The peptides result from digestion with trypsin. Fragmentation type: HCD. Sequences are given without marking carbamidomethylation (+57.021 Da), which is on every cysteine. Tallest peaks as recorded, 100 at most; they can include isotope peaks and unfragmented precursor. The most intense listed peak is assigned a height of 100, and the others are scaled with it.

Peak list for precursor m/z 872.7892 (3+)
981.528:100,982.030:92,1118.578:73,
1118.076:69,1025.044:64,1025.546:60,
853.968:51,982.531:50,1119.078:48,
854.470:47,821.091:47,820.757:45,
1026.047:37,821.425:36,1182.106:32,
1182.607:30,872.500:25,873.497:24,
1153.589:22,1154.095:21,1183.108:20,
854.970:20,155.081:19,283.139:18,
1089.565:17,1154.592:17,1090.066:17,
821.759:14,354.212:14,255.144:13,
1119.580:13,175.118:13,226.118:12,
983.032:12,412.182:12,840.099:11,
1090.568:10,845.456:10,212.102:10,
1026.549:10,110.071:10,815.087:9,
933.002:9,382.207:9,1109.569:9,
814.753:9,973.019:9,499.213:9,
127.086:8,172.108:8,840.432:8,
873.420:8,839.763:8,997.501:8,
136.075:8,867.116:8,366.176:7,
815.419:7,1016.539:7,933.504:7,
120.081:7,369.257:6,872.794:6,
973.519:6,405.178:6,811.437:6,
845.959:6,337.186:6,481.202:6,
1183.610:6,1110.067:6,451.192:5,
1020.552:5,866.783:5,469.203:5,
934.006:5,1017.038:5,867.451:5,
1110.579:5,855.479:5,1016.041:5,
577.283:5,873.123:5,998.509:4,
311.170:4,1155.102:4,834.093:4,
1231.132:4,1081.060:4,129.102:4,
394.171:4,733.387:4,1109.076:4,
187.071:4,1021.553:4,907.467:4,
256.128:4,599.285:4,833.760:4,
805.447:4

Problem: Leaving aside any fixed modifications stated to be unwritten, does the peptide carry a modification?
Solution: None.

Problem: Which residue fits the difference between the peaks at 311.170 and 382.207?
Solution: A difference of 71.037 is observed; it matches alanine (A), residue mass 71.037.

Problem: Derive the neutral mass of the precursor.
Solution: Applying (m/z − 1.00728) × 3 yields 2615.346 Da.

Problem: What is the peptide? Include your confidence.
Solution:
#1 VGPGAGESPGTPPFRVIGELVGHTER (prob. 0.99)

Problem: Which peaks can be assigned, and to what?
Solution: 175.118 y1, 599.285 y5, 811.437 y7, 997.501 y9, 805.447 y14^2, 853.968 y15^2, 933.002 y17^2, 981.528 y18^2, 1025.044 y19^2, 1089.565 y20^2, 1118.076 y21^2, 1153.589 y22^2, 1182.106 y23^2, 820.757 y24^3, 839.763 y25^3, 311.170 b4, 382.207 b5, 845.456 y15-NH3^2, 973.019 y18-NH3^2, 1016.041 y19-H2O^2, 1016.539 y19-NH3^2, 1109.076 y21-H2O^2, 1109.569 y21-NH3^2, 129.102 a2, 354.212 a5, 866.783 precursor-H2O^3, 127.086 int GP-CO, 155.081 int GP, 187.071 int GE, 212.102 int GPG, 226.118 int PGA, 256.128 int PGT, 283.139 int GPGA, 369.257 int RVI, 412.182 int PGAGE, 499.213 int PGAGES, 110.071 imm. H, 120.081 imm. F, 821.091 y24^3 M+1, 821.425 y24^3 M+2, 821.759 y24^3 M+3, 840.099 y25^3 M+1, 840.432 y25^3 M+2, 845.959 y15-NH3^2 M+1, 854.470 y15^2 M+1, 854.970 y15^2 M+2, 855.479 y15^2 M+3, 867.116 precursor-H2O^3 M+1, 867.451 precursor-H2O^3 M+2, 933.504 y17^2 M+1, 934.006 y17^2 M+2, 973.519 y18-NH3^2 M+1, 982.030 y18^2 M+1, 982.531 y18^2 M+2, 983.032 y18^2 M+3, 998.509 y9 M+1, 1017.038 y19-NH3^2 M+1, 1025.546 y19^2 M+1, 1026.047 y19^2 M+2, 1026.549 y19^2 M+3, 1090.066 y20^2 M+1, 1090.568 y20^2 M+2, 1110.067 y21-NH3^2 M+1, 1118.578 y21^2 M+1, 1119.078 y21^2 M+2, 1119.580 y21^2 M+3, 1154.095 y22^2 M+1, 1154.592 y22^2 M+2, 1155.102 y22^2 M+3, 1182.607 y23^2 M+1, 1183.108 y23^2 M+2, 1183.610 y23^2 M+3